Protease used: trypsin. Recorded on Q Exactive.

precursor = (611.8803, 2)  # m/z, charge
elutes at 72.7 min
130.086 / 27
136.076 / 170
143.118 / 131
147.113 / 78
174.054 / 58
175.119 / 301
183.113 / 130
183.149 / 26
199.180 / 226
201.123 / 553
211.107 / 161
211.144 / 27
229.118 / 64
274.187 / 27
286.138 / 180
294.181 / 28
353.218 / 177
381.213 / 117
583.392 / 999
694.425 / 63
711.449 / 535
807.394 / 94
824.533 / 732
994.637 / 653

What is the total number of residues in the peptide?
The peptide is 11 residues long.

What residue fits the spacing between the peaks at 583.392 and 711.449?
The match is glutamine (Q): gap 128.057, residue mass 128.059.

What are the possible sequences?
EVGLLQPIVVR (prob. 0.99)

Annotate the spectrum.
175.119 (y1), 183.149 (internal-PI-CO), 201.123 (a2), 211.107 (b2-H2O), 211.144 (internal-PI), 229.118 (b2), 274.187 (y2), 286.138 (b3), 381.213 (b4-H2O), 583.392 (y5), 694.425 (y6-NH3), 711.449 (y6), 824.533 (y7), 994.637 (y9)

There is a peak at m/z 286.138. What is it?
The annotation at m/z 286.138 is b3, which stands for the first 3 residues (EVG), charge 1+.